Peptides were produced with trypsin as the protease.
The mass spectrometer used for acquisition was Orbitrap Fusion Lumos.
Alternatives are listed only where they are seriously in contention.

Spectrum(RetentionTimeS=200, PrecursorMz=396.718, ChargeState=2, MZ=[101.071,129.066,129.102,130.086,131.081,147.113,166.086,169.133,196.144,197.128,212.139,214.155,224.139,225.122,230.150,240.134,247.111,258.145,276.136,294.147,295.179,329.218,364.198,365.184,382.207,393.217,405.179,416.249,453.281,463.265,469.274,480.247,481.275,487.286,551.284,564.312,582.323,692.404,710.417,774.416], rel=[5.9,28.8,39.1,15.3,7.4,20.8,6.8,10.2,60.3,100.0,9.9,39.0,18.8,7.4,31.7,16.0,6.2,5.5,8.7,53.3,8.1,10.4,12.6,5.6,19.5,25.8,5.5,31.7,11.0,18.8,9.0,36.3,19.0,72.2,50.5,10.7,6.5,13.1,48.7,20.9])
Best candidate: QIASVM(+15.99)K (confidence 0.99)
Modified residues: oxidation on M6
Molecular formula: C33H61N9O11S
Monoisotopic mass: 791.4211 Da
Share of listed intensity explained: 59%
Bond coverage: 5 of 6
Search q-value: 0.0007
Order not shown by the fragments: Q1-I2
Annotation:
| m/z | ion |
|---|---|
| 101.071 | a1 |
| 129.102 | y1-H2O |
| 130.086 | y1-NH3 |
| 147.113 | y1 |
| 214.155 | a2 |
| 224.139 | b2-H2O |
| 225.122 | b2-NH3 |
| 230.150 | y2-CH4SO |
| 240.134 | int ASV-H2O |
| 258.145 | int ASV |
| 276.136 | y2-H2O |
| 294.147 | y2 |
| 295.179 | b3-H2O |
| 329.218 | y3-CH4SO |
| 382.207 | b4-H2O |
| 393.217 | y3 |
| 405.179 | int ASVM(+15.99) |
| 416.249 | y4-CH4SO |
| 480.247 | y4 |
| 481.275 | b5-H2O |
| 487.286 | y5-CH4SO |
| 551.284 | y5 |
| 582.323 | b6-CH4SO |